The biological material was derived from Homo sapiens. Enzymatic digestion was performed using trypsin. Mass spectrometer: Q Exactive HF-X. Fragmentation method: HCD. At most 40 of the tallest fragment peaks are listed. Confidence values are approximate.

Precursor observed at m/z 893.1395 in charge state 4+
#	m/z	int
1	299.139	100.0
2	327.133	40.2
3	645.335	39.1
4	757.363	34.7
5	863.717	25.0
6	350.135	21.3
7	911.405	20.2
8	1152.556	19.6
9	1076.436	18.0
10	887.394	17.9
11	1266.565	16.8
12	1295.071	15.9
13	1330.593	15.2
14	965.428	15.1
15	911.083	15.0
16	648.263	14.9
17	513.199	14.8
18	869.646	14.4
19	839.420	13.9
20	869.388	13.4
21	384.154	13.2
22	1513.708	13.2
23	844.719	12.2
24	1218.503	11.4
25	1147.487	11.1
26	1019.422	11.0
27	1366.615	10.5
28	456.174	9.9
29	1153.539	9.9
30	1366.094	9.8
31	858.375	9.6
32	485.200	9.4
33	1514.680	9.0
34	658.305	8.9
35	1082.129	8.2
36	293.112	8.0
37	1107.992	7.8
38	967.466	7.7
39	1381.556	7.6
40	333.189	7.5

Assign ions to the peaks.
* 333.189 = y2 +WK
* 645.335 = y5 +PNT
* 839.420 = y7 +GH
* 967.466 = y8 +Q
* 1152.556 = y10 +GQ
* 658.305 = y11 2+ +Y
* 1513.708 = y13 +PT
* 757.363 = y13 2+
* 858.375 = y15 2+ +SD
* 1107.992 = y20 2+
* 1266.565 = y23 2+ +PGY
* 844.719 = y23 3+
* 1295.071 = y24 2+ +G
* 863.717 = y24 3+
* 1330.593 = y25 2+ +A
* 887.394 = y25 3+
* 911.083 = y26 3+ +A
* 965.428 = y27 3+ +Y
* 327.133 = b2 +YY
* 456.174 = b3 +E
* 513.199 = b4 +G
* 1366.094 = b25 2+
* 299.139 = a2
* 485.200 = a4
* 293.112 = YE internal
* 350.135 = YEG internal
* 384.154 = GYY internal

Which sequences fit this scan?
YYEGYYAAGPGYGGRNDSDPTYGQQGHPNTWK (high)

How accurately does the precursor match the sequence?
The error is -1.6 ppm relative to the theoretical m/z of 893.1409.

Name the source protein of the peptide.
Lipoma-preferred partner (LPP, Q93052), residues 296 to 327.

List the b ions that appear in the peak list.
b2, b3, b4 and b25.